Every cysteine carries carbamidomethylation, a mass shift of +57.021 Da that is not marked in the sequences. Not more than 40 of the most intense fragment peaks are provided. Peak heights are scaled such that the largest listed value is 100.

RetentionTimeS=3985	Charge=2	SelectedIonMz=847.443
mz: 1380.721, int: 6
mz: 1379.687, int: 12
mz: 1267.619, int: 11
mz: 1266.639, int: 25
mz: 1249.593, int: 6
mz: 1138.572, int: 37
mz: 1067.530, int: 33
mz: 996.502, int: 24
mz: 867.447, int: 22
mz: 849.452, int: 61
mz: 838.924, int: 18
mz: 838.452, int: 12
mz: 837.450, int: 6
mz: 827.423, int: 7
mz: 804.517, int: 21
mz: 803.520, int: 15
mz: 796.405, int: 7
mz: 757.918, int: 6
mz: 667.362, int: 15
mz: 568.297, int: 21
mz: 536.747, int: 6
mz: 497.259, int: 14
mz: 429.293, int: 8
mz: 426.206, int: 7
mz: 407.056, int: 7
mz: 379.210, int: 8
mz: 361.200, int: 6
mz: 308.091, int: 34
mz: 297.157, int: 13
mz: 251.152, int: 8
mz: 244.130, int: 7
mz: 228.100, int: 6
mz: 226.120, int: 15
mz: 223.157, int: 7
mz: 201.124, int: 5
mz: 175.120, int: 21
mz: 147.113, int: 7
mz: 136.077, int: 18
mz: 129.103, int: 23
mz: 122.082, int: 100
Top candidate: DKALQAAEAEVAAHNR
Match probability: 0.99
Mods: none; Calculated mass: 1692.8543 Da; Share of listed intensity explained: 45%; Bond coverage: 12 of 15; Source protein: Putative tropomyosin (A0A4D5RAX6); Species: Ixodes scapularis; Neutral mass: 1692.871 Da
Peak assignments: 175.120: y(1) | 497.259: y(4) | 568.297: y(5) | 667.362: y(6) | 796.405: y(7) | 867.447: y(8) | 996.502: y(9) | 1067.530: y(10) | 1138.572: y(11) | 1266.639: y(12) | 1379.687: y(13) | 244.130: b(2) | 827.423: b(8) | 1249.593: y(12)-NH3 | 226.120: b(2)-H2O | 297.157: b(3)-H2O | 838.924: parent-NH3++ | 379.210: internal VAAH

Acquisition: Species in the dataset: Ixodes scapularis and Oryctolagus cuniculus. Enzyme used for proteolysis: trypsin. Data were collected on Q Exactive HF.